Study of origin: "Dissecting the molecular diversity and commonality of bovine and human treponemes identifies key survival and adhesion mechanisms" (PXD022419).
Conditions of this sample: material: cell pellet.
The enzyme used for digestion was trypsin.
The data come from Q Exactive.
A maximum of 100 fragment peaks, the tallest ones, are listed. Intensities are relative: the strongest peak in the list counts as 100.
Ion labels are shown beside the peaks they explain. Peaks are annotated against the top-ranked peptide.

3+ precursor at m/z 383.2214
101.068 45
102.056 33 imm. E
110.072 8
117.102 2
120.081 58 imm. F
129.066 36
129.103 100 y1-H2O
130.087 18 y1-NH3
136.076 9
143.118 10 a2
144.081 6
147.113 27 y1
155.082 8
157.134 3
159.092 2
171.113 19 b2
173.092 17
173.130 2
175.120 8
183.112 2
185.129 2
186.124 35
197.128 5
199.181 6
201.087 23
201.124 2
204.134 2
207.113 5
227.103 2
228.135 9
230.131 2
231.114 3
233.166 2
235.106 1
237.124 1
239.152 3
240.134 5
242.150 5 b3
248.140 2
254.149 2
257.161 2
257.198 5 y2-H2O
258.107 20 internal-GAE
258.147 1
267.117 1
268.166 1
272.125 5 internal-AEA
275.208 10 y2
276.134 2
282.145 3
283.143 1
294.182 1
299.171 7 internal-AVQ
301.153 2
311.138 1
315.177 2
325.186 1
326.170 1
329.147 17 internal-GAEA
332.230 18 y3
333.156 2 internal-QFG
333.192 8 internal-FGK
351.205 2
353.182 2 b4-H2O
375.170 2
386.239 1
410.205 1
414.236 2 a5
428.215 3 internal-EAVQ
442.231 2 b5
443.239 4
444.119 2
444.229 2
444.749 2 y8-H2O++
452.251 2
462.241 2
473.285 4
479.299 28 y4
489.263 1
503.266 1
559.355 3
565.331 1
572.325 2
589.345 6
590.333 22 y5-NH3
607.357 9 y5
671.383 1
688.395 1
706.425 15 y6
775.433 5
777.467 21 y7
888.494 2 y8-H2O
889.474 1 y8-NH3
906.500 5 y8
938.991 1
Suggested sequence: IGAEAVQFGKK
Certainty: almost certain
PTMs: none
Chemical formula: C52H86N14O15
Theoretical neutral mass: 1146.6397 Da
Mass error: +2.3 ppm
Share of listed intensity explained: 59%
Bonds covered: 9 of 10
Measured neutral mass: 1146.642 Da
Order taken from the database: I1-G2